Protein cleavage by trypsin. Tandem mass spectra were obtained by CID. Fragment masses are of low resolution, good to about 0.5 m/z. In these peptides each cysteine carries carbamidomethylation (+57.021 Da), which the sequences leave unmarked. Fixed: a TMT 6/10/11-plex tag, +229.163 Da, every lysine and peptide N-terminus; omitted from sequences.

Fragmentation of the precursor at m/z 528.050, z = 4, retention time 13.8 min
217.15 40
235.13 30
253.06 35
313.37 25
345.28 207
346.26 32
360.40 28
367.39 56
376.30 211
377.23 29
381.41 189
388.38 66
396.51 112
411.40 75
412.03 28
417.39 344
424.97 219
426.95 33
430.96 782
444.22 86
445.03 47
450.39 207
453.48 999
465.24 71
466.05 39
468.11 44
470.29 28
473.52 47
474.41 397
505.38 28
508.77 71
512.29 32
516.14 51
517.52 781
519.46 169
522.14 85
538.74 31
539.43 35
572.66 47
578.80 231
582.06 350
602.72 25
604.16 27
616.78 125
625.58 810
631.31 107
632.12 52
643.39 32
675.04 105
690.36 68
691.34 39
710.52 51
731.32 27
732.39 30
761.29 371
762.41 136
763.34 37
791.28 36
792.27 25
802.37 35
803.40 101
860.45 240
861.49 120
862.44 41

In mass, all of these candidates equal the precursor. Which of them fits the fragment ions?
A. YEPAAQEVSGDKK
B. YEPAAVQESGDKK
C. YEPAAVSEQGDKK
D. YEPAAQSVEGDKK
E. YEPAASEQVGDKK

Select C (YEPAAVSEQGDKK). Counting the matched b and y ions gives 12 for A, 15 for B, 19 for C, 14 for D and 13 for E.

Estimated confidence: 99%
Peak annotations:
ion	m/z
y4^2	453.48
y7^2	625.58
b6^2	430.96
y5^2	517.52
b7^2	474.41
b5	761.29
y6^2	582.06
y7^3	417.39
b6	860.45
y3^2	424.97
y1	376.30
y8^3	450.39
b5^2	381.41
b5 isotope	762.41
b6 isotope	861.49
b10^2	631.31
y8^2	675.04
b2	522.14
b4	690.36
y9^2	710.52
b4 isotope	691.34
y1 isotope	377.23